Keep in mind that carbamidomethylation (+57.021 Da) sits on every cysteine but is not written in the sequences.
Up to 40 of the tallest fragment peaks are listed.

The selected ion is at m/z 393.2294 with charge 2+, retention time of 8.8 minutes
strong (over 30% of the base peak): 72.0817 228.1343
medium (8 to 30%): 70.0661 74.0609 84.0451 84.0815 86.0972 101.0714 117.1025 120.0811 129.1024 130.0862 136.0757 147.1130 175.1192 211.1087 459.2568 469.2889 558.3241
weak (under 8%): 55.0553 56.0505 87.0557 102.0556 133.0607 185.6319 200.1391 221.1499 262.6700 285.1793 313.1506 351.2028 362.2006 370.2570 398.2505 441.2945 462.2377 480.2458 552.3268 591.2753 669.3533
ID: VQVPSGAK - secure, 99%
Mods: none; Bond coverage: 4 of 7; Source protein: WD40-like repeat/amidohydrolase domain protein (MXAN_0075, Q1DG65); Location: 665-672; Organism: Myxococcus xanthus; Order not fixed by the main ion series: V1-Q2, S5-A7
Matched peaks:
y1: 147.11
y4: 362.20
y5: 459.26
y6: 558.32
b2: 228.13
y1-H2O: 129.10
y1-NH3: 130.09
y7-NH3: 669.35
b2-NH3: 211.11
a2: 200.14
internal PSGA: 313.15
imm P: 70.07
imm V: 72.08
imm Q-NH3: 84.05
imm K-NH3: 84.08
imm Q: 101.07
Probable co-eluting peptide: LRGAATQEGFK (3+), giving y3 351.20, b4 398.25, b5 469.29, y4 480.25

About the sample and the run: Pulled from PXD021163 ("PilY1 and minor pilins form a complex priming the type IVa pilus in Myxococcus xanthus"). Sample species: Myxococcus xanthus DK 1622. Digestion was done with trypsin. Instrument of acquisition: Q Exactive.